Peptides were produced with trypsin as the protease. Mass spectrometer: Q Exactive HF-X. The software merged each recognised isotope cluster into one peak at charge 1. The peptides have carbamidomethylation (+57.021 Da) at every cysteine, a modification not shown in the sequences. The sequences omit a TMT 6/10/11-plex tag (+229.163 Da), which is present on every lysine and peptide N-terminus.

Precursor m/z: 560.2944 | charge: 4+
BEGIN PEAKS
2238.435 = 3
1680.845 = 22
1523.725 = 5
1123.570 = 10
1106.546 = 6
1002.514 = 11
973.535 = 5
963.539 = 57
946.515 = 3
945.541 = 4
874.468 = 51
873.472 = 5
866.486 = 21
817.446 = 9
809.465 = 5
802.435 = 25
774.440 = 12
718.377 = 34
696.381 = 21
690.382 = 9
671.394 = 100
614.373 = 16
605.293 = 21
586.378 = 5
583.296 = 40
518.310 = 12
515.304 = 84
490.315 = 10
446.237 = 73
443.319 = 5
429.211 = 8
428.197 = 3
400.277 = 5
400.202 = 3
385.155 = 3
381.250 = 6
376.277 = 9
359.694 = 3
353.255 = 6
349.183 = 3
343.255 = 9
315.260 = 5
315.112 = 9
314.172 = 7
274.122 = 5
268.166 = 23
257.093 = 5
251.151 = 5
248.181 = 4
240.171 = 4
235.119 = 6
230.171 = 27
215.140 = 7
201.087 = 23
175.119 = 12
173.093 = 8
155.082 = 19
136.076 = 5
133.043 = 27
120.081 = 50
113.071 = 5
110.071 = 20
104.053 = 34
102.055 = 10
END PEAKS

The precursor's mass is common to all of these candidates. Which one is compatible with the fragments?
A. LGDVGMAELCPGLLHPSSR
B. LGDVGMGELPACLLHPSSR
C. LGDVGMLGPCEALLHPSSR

A: LGDVGMAELCPGLLHPSSR.

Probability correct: 0.99
Labelled peaks:
ion	m/z
b5	671.394
b3	515.304
y4	446.237
y9	963.539
y5	583.296
imm M	104.053
imm C(cam)	133.043
intact tag	230.171
b6	802.435
internal PGL	268.166
internal AE	201.087
y8	866.486
y6	696.381
imm H	110.071
internal PG	155.082
b4	614.373
a6	774.440
y1	175.119
internal PGLLH	518.310
b8	1002.514
y10	1123.570
imm E	102.055
internal CPG	315.112
b1	343.255
internal AE-CO	173.093
y4-NH3	429.211
internal AEL	314.172
internal PGLL	381.250
internal HP	235.119
y10-NH3	1106.546
a4	586.378
y7	809.465
internal LH	251.151
b7	873.472
internal LC	274.122
a1	315.260
b2	400.277
y9-NH3	946.515
internal LCPG	428.197
y3	349.183